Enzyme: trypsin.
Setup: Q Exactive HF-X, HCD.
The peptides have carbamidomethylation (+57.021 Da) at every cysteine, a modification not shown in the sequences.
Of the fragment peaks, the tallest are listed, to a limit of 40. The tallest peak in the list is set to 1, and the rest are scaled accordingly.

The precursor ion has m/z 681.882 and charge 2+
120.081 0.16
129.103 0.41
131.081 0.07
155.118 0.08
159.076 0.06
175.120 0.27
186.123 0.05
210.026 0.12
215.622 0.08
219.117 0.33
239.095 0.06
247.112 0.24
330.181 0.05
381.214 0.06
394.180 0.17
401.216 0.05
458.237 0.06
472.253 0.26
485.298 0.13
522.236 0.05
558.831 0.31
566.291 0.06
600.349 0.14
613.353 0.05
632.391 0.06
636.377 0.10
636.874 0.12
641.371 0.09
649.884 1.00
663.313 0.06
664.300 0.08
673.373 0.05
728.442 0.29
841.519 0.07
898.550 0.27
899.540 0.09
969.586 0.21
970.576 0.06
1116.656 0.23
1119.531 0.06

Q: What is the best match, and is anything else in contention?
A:
#1 M[+15.9949]VFAGIKKPAER (confident, 99%)

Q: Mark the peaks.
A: 649.884 -> precursor-64^2+, 219.117 -> a2, 558.831 -> y10^2+, 728.442 -> y6, 175.120 -> y1, 898.550 -> y8, 472.253 -> y4, 247.112 -> b2, 1116.656 -> y10, 969.586 -> y9, 394.180 -> b3, 120.081 -> immonium F, 600.349 -> y5, 485.298 -> y9^2+, 401.216 -> b4-64, 330.181 -> b3-64, 673.373 -> precursor-17^2+, 522.236 -> b5

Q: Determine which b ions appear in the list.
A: b2, b3 and b5.

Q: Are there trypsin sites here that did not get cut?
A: Count: 1. Location: after K7.